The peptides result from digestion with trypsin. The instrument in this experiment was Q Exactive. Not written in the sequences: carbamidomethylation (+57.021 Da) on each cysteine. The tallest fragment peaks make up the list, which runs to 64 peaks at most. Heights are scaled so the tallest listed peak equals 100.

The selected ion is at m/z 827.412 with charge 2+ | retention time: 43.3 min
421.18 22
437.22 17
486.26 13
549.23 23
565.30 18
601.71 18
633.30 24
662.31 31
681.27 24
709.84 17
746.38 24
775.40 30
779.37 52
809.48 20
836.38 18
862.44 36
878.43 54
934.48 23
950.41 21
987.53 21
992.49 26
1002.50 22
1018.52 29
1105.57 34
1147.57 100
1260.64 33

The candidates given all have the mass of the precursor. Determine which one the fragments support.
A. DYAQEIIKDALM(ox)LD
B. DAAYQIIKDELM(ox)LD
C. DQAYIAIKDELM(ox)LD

B

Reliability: 99%
Fragment matches:
b5 549.23
b6 662.31
b7 775.40
y8 992.49
b9 1018.52
y9 1105.57
b10 1147.57
b11 1260.64